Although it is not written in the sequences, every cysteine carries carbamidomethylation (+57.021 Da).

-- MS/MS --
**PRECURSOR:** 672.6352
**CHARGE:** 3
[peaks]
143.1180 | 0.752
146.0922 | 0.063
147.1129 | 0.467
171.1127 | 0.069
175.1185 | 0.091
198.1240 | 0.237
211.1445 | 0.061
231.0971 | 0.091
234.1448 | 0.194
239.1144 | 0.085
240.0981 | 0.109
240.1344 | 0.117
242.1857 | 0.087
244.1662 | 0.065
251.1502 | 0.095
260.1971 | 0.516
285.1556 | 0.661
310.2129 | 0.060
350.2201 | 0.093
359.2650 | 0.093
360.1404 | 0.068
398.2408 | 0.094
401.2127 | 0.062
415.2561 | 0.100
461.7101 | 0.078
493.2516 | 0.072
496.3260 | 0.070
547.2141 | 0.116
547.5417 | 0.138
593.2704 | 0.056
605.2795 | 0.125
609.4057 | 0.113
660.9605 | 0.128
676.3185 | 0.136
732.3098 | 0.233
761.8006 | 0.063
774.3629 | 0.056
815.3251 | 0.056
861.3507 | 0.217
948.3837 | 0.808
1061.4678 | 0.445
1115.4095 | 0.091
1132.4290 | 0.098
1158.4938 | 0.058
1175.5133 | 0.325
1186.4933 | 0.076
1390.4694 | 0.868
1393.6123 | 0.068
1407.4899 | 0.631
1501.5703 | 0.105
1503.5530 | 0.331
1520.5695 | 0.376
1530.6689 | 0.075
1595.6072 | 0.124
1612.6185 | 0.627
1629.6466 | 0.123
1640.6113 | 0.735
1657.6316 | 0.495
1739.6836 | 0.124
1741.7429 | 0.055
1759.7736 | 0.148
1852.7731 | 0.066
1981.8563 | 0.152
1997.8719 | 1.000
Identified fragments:
| m/z | ion |
|---|---|
| 143.12 | int(AV-CO) |
| 147.11 | y1 |
| 171.11 | int(AV) |
| 239.11 | b2-H2O |
| 240.10 | b2-NH3 |
| 242.19 | y2-H2O |
| 251.15 | int(IH) |
| 260.20 | y2 |
| 350.22 | int(IHV) |
| 359.27 | y3 |
| 496.33 | y4 |
| 605.28 | b5-H2O |
| 609.41 | y5 |
| 676.32 | b6-H2O |
| 1115.41 | b10-NH3 |
| 1132.43 | b10 |
| 1390.47 | b12-NH3 |
| 1393.61 | y12 |
| 1407.49 | b12 |
| 1503.55 | b13-NH3 |
| 1520.57 | b13 |
| 1530.67 | y13 |
| 1629.65 | a14 |
| 1640.61 | b14-NH3 |
| 1657.63 | b14 |
| 1739.68 | b15-NH3 |
| 1759.77 | y15 |
| 1852.77 | b16-NH3 |
Likeliest peptide: QQTQHAVEGDCDIHVLK and a calcium ion in place of two protons (+37.947 Da), position not fixed by the fragments
Estimated probability: 0.90
Protein: Alpha-2-HS-glycoprotein (AHSG, P12763)
Species: Bos taurus

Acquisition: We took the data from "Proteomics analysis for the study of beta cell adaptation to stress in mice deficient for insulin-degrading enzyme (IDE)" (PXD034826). Sample source (organism): Mus musculus. Sample conditions: strain: NOD; material: pancreatic islets. Enzyme used for proteolysis: trypsin. Source instrument: timsTOF. Fragment peaks have been charge-reduced to 1+ wherever their charge could be determined.